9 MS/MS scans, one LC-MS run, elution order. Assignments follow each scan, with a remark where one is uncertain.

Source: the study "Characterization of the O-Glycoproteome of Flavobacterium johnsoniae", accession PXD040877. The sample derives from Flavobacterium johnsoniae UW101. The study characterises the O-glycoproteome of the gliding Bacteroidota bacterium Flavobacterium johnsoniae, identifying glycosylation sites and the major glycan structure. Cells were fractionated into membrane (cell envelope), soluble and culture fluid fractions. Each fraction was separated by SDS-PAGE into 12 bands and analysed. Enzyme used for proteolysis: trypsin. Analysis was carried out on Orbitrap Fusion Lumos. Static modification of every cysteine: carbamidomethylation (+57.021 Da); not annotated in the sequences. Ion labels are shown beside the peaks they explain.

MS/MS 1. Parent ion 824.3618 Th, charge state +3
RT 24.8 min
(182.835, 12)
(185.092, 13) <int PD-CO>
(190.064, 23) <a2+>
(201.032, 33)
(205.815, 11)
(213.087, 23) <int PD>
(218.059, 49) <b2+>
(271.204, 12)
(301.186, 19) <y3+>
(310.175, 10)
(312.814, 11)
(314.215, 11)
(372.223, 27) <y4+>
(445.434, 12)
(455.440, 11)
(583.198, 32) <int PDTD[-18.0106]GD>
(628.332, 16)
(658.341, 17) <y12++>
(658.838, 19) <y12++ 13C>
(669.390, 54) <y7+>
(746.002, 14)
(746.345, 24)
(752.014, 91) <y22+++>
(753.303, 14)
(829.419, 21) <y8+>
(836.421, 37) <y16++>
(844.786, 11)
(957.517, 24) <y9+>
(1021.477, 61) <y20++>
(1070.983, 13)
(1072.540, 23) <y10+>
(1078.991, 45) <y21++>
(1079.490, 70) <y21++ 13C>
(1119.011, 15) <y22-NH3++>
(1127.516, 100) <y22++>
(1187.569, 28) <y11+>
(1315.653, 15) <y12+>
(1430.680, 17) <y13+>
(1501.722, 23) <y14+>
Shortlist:
1) GCPDTD[-18.0106]GDGIADKDDKCPTVAGPK [speculative]
2) GCPDTDGD[-18.0106]GIADKDDKCPTVAGPK [speculative]
3) GCPDT[-18.0106]DGDGIADKDDKCPTVAGPK [speculative]
Protein: OmpA/MotB domain protein (Fjoh_0697, A5FM39); Location: 298-321; Protein's organism: Flavobacterium johnsoniae

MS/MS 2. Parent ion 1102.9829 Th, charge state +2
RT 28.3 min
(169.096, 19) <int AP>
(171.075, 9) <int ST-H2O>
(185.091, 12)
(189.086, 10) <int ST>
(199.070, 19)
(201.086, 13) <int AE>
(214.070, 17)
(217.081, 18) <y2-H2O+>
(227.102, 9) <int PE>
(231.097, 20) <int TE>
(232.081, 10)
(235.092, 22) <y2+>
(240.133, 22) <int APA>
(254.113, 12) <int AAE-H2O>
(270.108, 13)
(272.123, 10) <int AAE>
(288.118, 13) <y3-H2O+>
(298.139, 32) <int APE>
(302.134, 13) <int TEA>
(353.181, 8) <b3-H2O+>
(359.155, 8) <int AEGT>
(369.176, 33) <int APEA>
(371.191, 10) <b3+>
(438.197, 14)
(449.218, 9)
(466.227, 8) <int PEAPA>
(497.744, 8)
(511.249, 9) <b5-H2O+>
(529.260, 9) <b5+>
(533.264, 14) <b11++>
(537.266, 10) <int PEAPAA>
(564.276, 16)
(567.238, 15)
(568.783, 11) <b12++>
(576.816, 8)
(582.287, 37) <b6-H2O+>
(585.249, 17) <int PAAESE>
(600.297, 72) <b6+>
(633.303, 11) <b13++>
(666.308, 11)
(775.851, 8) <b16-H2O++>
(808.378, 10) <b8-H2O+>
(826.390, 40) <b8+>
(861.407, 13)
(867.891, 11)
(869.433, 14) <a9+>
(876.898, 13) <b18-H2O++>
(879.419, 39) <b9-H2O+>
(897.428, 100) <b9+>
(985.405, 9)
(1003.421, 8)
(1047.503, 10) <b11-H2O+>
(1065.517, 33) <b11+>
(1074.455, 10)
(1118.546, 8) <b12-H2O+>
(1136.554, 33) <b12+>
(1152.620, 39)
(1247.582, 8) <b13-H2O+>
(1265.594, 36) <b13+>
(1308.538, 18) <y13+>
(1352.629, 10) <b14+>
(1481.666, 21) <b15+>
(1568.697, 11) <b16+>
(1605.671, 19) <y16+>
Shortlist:
1) [+42.0106]-KAEGTAPEAPAAESESTTEASE [good]
Precursor mass error: -4.2 ppm; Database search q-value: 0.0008; Protein: Large ribosomal subunit protein bL17 (rplQ, A5FN14); Location: 142-163; Protein's organism: Flavobacterium johnsoniae

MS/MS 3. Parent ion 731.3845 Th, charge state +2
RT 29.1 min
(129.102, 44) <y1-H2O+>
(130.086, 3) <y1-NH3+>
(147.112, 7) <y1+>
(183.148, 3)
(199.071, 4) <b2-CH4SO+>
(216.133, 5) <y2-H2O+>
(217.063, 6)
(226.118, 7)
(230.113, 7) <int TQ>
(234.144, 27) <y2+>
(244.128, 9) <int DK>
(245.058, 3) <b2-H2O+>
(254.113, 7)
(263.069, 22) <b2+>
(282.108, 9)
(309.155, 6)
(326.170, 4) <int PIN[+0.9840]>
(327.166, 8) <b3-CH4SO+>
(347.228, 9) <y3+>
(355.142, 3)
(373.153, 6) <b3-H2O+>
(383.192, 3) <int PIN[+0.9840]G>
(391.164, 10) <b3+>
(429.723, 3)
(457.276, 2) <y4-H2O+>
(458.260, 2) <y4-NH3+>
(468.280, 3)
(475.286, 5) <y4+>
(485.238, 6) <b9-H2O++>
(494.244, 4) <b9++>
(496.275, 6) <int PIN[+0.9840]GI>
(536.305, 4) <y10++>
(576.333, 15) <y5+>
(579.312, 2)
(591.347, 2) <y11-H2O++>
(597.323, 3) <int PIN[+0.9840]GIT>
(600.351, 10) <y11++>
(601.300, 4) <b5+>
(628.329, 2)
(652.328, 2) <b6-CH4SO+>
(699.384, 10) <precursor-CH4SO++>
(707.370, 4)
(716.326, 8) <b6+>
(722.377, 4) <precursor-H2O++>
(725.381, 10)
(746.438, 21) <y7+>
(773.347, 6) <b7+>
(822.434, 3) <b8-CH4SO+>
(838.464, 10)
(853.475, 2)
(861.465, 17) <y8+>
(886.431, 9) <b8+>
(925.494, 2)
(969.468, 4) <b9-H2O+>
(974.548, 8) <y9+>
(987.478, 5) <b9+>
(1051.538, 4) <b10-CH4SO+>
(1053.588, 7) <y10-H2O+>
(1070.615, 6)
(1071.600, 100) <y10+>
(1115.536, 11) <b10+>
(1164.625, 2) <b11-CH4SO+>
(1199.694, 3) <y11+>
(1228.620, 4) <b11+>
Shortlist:
1) M[+15.9949]DKPIN[+0.9840]GITQISK [firm]
Precursor mass error: -0.0 ppm; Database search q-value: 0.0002; Protein: UspA domain protein (Fjoh_1627, A5FJF6); Location: 88-100; Protein's organism: Flavobacterium johnsoniae

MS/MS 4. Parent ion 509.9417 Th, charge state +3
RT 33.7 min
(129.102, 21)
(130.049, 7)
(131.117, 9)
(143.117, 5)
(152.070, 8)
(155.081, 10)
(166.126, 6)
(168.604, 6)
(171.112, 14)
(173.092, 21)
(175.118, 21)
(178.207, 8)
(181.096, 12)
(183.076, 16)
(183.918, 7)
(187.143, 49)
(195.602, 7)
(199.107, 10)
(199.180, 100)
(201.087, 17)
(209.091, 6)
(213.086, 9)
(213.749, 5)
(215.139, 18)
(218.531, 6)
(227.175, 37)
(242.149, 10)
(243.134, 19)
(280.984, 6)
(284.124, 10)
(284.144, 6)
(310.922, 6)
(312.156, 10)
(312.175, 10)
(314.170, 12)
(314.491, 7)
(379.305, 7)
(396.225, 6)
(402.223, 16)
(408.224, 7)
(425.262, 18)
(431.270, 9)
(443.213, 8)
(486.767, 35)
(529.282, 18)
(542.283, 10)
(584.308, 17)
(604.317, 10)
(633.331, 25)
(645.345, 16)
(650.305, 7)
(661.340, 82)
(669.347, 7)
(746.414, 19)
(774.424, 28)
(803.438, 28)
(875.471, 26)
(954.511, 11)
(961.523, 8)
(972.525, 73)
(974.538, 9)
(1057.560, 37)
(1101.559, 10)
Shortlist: unidentified

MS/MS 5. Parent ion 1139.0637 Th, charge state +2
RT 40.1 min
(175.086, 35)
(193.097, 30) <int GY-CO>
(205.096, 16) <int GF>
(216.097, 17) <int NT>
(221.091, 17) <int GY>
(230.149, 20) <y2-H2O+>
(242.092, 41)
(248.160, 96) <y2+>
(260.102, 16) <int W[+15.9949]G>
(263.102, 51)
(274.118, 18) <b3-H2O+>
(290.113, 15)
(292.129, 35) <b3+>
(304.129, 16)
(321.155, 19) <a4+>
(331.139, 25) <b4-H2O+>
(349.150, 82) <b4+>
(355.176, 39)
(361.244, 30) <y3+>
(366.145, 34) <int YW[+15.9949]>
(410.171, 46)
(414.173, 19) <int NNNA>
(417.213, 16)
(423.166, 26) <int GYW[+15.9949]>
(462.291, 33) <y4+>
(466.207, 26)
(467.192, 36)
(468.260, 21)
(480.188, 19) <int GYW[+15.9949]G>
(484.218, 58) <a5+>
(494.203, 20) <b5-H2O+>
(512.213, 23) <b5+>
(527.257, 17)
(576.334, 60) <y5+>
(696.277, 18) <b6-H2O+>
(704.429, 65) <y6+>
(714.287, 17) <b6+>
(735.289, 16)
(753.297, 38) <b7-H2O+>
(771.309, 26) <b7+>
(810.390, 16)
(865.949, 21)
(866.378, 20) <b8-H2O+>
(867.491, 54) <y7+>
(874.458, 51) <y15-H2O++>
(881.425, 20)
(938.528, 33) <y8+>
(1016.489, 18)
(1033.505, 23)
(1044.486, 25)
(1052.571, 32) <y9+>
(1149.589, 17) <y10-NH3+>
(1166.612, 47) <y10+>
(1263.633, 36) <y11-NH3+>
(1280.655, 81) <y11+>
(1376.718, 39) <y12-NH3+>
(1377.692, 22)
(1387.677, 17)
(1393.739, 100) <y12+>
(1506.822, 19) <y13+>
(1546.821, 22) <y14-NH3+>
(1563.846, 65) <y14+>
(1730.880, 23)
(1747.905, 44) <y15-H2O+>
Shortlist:
1) SGFGYW[+15.9949]GILNNNAYKNTITK [good]
Precursor mass error: -4.3 ppm; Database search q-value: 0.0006; Protein: Porin (Fjoh_1779, A5FJ03); Location: 290-309; Protein's organism: Flavobacterium johnsoniae

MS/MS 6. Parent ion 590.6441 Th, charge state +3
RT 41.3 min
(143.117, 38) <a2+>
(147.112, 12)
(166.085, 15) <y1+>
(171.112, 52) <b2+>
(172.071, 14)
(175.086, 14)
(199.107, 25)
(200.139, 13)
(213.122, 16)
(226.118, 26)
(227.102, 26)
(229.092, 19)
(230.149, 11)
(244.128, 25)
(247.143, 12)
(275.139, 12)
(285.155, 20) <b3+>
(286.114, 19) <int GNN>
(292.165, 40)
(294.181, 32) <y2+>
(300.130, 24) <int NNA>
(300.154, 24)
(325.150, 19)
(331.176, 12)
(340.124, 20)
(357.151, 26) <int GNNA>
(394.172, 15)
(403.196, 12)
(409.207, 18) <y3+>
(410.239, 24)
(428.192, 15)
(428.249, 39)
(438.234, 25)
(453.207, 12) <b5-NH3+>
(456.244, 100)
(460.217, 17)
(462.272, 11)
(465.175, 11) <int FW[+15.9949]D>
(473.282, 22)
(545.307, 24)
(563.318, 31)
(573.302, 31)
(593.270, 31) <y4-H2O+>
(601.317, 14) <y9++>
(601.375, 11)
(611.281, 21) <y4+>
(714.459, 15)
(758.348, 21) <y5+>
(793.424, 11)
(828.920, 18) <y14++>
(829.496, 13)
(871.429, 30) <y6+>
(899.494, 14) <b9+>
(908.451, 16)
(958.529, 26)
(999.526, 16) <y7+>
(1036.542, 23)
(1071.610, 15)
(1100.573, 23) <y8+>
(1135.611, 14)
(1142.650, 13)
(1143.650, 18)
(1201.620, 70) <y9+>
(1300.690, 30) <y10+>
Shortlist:
1) LGNNAVTTKLFW[+15.9949]DKF [good]
Precursor mass error: -2.5 ppm; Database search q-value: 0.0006; Protein: RagB/SusD domain protein (Fjoh_0404, A5FMX2); Location: 474-488; Protein's organism: Flavobacterium johnsoniae

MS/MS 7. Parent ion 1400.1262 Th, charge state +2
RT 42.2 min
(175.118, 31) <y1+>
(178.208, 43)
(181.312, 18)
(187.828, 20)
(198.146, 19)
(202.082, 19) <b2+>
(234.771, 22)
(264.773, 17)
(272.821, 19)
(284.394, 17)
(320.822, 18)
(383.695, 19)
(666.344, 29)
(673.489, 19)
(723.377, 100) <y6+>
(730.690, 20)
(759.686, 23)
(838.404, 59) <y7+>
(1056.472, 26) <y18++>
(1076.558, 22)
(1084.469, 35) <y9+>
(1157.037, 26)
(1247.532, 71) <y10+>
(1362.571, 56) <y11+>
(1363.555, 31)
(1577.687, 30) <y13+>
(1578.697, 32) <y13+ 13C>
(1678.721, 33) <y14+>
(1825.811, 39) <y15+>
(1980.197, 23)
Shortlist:
1) NSLN[+0.9840]GSLSAQFTSKDYMDDYSANLR via the M+1 peak [good]
Protein: RND efflux system, outer membrane lipoprotein, NodT family (Fjoh_3226, A5FEY6); Location: 114-138; Protein's organism: Flavobacterium johnsoniae

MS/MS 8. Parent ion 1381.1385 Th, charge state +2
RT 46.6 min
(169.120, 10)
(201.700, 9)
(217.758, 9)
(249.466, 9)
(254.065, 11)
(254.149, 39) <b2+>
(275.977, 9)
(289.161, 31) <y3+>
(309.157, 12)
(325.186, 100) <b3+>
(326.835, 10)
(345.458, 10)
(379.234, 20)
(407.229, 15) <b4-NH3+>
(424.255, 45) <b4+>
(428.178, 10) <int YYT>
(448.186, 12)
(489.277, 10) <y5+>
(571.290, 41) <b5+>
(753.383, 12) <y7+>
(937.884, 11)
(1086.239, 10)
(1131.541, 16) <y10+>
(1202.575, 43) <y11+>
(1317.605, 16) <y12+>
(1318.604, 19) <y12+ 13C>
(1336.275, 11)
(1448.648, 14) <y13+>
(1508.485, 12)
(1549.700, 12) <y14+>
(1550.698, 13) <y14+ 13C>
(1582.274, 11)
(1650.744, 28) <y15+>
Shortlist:
1) [+26.0157]-INAVM[+15.9949]PDGTAVTTMDAQSYYTTVGGR [good]
Precursor mass error: -4.0 ppm; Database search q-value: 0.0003; Protein: SusC-like TonB-dependent receptor (Fjoh_4559, A5FB67); Location: 897-922; Protein's organism: Flavobacterium johnsoniae

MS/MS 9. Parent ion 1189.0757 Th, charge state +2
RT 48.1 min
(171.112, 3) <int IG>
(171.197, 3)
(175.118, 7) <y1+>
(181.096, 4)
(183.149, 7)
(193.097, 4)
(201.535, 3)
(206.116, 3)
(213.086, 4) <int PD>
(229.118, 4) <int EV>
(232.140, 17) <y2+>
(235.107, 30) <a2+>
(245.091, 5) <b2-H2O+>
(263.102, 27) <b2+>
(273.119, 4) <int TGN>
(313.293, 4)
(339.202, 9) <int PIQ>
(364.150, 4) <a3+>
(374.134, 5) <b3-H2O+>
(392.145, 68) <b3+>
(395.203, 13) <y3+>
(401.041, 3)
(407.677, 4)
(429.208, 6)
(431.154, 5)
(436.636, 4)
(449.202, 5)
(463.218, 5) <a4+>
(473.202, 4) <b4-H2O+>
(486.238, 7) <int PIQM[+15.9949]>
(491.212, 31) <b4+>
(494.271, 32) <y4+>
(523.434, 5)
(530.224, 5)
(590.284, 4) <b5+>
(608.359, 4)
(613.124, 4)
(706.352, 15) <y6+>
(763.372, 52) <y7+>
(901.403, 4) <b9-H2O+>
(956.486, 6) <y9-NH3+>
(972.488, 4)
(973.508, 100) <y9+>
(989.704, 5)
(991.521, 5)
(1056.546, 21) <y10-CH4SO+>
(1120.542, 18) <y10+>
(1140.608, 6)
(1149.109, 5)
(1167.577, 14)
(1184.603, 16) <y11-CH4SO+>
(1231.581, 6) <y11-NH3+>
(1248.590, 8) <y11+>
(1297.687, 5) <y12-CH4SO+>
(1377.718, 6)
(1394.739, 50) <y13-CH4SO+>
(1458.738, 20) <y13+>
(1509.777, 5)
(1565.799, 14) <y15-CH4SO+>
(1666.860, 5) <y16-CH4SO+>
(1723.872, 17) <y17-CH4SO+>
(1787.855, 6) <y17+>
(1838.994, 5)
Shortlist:
1) [+42.0106]-GYEVVGTGNPIQM[+15.9949]PIGPDVYGR [good]
Precursor mass error: -2.2 ppm; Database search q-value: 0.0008; Protein: ATP synthase subunit beta (atpD, A5FLS1); Location: 71-92; Protein's organism: Flavobacterium johnsoniae